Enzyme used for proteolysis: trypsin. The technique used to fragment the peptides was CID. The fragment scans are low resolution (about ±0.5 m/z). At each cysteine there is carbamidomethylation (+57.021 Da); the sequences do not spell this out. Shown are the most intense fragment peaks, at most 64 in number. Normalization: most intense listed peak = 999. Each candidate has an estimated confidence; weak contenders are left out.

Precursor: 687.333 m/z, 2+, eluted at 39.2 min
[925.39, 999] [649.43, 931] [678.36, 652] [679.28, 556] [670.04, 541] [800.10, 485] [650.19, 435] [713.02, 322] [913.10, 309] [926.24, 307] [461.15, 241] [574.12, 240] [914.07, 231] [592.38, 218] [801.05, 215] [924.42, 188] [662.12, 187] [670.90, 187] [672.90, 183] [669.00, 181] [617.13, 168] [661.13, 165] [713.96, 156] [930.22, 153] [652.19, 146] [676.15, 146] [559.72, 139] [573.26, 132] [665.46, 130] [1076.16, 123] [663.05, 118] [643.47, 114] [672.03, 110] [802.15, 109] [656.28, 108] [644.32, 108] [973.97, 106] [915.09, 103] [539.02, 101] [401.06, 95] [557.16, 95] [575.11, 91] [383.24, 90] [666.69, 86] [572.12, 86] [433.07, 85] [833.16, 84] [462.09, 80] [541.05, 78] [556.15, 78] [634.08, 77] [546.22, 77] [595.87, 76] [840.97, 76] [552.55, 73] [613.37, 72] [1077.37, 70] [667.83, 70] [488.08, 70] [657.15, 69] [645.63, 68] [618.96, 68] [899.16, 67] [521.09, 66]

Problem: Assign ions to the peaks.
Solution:
- y5+, 541.05
- y6+, 656.28
- y7+, 713.02
- y8+, 800.10
- y9+, 913.10
- y10+, 1076.16
- b4+, 461.15
- b5+, 574.12
- b6+, 661.13
- b8+, 833.16
- b5-H2O+, 556.15
- a4+, 433.07
- a5+, 546.22
- prec-H2O++, 678.36
- b4+ iso1, 462.09
- b5+ iso1, 575.11
- y7+ iso1, 713.96
- y8+ iso1, 801.05
- y9+ iso1, 914.07

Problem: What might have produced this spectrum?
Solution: SPLYISGDSYSGK
Assignment confidence: 99%
Close rivals: none

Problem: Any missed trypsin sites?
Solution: The peptide contains none.

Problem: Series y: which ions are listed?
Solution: y5, y6, y7, y8, y9 and y10.

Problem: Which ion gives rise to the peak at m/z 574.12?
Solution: The peak at m/z 574.12 is the ion b5+, which here means the first 5 residues (SPLYI), charge 1+.